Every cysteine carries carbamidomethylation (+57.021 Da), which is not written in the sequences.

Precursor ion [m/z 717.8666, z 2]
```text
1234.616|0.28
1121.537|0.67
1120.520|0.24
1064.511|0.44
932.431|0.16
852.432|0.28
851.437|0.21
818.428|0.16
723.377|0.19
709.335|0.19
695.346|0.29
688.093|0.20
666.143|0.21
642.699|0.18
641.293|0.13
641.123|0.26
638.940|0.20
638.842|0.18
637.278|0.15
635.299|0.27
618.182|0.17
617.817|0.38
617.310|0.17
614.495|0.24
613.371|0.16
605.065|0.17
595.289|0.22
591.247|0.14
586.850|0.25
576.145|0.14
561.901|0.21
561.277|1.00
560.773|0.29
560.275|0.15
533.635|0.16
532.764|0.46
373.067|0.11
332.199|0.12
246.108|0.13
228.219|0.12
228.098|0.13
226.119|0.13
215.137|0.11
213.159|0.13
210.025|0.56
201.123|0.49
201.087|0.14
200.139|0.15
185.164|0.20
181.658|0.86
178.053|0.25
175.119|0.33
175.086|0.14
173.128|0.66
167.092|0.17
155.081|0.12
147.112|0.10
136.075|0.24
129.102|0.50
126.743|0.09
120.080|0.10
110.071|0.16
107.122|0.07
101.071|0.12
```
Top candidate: SLIGPDQ[Deamidated]KEYQR (95%)
Modified residues: deamidation on Q7
Elemental formula: C62H99N17O22
Theoretical neutral mass: 1433.7151 Da
Mass error: +2.5 ppm
Bond coverage: 7 of 11
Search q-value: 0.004
Source protein: Dedicator of cytokinesis protein 7 (Dock7, Q8R1A4)
Taxon: Mus musculus
Precursor neutral mass: 1433.719 Da
Residues the ladder does not order: S1-L2, P5-D6, E9-Q11
Peak annotations:
mz,ion
101.071,immonium Q
136.075,immonium Y
173.128,a2
175.119,y1
201.123,b2
532.764,y8++
561.277,y9++
595.289,y4
617.817,y10++
723.377,y5
852.432,y6
1064.511,y8
1121.537,y9
1234.616,y10

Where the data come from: In terms of species, the sample is from Mus musculus. Recorded for this sample: material: keratinocytes; genotype: Cre-inducible TurboID-MAP3K1 transgenic. The protease here was trypsin. The spectra come from Orbitrap Eclipse, and fragmentation was by HCD.